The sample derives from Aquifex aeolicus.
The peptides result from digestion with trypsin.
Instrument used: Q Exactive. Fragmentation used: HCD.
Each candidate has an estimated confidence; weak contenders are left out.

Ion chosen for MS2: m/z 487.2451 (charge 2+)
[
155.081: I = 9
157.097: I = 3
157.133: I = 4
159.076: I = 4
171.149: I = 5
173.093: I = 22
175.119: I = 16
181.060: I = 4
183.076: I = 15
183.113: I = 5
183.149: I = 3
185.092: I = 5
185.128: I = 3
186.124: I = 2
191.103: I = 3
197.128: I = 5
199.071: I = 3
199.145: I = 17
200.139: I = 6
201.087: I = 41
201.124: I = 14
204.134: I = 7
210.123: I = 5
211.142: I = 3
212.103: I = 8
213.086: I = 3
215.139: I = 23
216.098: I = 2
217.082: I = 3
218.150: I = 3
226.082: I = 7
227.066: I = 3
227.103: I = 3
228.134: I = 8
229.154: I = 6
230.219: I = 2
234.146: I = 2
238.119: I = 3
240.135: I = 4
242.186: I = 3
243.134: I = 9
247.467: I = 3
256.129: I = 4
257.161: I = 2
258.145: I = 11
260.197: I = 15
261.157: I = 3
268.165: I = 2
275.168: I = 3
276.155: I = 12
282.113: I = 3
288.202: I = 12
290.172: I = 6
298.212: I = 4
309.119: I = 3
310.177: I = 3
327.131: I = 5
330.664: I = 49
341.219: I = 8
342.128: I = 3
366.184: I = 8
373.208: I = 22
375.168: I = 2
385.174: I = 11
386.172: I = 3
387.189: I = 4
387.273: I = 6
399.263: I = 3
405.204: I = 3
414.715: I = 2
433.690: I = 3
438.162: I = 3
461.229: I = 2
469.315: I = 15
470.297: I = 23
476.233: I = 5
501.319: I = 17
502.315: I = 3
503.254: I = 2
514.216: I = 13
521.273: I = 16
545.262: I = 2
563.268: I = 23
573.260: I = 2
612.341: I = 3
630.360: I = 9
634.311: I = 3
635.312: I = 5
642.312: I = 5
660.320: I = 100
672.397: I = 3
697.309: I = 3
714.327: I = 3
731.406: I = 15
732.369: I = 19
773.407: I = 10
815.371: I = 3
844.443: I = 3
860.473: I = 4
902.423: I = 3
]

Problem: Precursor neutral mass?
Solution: Result 972.476 Da; calc: (m/z − 1.00728) × 2.

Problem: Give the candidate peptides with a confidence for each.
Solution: EALPSAEEK, confident

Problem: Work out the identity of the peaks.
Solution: 173.093 is a2 | 183.076 is b2-H2O | 201.087 is b2 | 238.119 is internal PSA-H2O | 256.129 is internal PSA | 258.145 is y2-H2O | 276.155 is y2 | 330.664 is y6^2 | 385.174 is internal PSAE | 387.189 is y3-H2O | 405.204 is y3 | 476.233 is y4 | 514.216 is internal PSAEE | 545.262 is y5-H2O | 563.268 is y5 | 642.312 is y6-H2O | 660.320 is y6 | 773.407 is y7 | 844.443 is y8

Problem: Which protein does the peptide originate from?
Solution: Oxygen-independent coproporphyrinogen III oxidase (hemN, O67886), residues 258 to 266.

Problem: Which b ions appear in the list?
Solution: b2.